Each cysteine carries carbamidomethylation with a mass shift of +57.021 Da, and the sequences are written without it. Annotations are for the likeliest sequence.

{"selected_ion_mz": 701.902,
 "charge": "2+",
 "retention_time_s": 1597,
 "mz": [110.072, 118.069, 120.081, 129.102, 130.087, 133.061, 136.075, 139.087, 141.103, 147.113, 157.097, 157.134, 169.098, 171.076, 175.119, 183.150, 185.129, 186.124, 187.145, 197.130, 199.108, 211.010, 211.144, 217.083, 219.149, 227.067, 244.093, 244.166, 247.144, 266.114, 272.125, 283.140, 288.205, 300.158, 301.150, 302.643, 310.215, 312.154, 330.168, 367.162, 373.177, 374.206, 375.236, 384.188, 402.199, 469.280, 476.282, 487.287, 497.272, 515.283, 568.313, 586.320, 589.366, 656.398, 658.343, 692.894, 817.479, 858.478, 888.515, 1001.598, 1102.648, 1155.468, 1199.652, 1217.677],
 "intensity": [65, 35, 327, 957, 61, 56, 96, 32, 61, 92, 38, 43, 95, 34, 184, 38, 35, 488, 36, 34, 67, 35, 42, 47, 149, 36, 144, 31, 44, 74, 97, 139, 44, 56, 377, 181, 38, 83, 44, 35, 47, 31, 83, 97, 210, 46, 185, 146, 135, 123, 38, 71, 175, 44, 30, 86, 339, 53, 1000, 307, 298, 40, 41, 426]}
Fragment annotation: {"157.134": "internal IA-CO", "169.098": "b2-NH3", "175.119": "y1", "185.129": "internal IA", "186.124": "b2", "217.083": "internal DT", "283.140": "b3-H2O", "288.205": "y2", "300.158": "internal IAD", "301.150": "b3", "312.154": "internal DTI-H2O", "330.168": "internal DTI", "374.206": "a4", "375.236": "y3", "384.188": "b4-H2O", "402.199": "b4", "476.282": "y4", "487.287": "a5", "497.272": "b5-H2O", "515.283": "b5", "568.313": "b6-H2O", "586.320": "b6", "589.366": "y5", "692.894": "parent-H2O^2", "817.479": "y7", "888.515": "y8", "1001.598": "y9", "1102.648": "y10", "1217.677": "y11"}
Suggested sequence: GKDTIADLLTSIR (prob. 0.99)
Chemical formula: C60H107N17O21
Calculated monoisotopic mass: 1401.7827 Da
Share of listed intensity explained: 62%
Backbone bonds with an ion: 10 of 12
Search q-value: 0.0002
Protein match: Small ribosomal subunit protein uS8c (rps8, B3TN85)
Location: 2-14
Species: Brachypodium distachyon
Observed mass: 1401.789 Da
Stretches of unproven order: G1-K2, D7-L8

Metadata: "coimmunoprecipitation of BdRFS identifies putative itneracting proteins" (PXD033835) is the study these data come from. Sample origin: Brachypodium distachyon. Sample conditions: material: leaf; health: healthy; extract: co-immunoprecipitation eluate, in-gel trypsin digest. The digest was prepared with trypsin. The instrument was Q Exactive HF, and the fragmentation method was HCD.